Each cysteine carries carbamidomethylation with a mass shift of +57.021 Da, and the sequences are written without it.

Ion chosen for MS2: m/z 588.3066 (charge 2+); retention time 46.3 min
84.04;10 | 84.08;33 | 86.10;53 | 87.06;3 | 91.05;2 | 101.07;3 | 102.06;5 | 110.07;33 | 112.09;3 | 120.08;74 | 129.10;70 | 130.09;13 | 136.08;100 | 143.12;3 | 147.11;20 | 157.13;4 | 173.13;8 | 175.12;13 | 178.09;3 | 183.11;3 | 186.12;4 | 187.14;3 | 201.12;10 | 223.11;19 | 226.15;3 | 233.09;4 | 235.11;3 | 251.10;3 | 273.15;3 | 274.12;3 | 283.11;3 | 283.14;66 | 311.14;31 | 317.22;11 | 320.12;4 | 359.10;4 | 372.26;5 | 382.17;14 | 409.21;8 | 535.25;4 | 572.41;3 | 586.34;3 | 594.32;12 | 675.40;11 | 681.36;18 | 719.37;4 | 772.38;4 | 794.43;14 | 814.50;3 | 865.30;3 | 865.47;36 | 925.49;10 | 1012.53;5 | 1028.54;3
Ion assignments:
147.11,y1+
409.21,y3+
594.32,y5+
681.36,y6+
794.43,y7+
865.47,y8+
1028.54,y9+
311.14,b2+
382.17,b3+
129.10,y1-H2O+
130.09,y1-NH3+
283.14,a2+
173.13,LS-CO internal
183.11,LS-H2O internal
186.12,GK internal
201.12,LS internal
273.15,SGK internal
84.08,imm K-NH3
86.10,imm L/I
120.08,imm F
136.08,imm Y
Plausible peptides:
1) FYALSGKFDK	0.99
Elemental formula: C57H82N12O15 | Error: -3.1 ppm | Intensity explained: 75% | Bonds covered: 7 of 9 | Protein: Calreticulin (DPMN_030533, A0A9D4RI67) | Protein's organism: Dreissena polymorpha | Observed mass: 1174.599 Da

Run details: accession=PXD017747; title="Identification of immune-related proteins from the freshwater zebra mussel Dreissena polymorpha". Sample origin: Dreissena polymorpha. Cleavage enzyme: trypsin. Instrument | Q Exactive HF.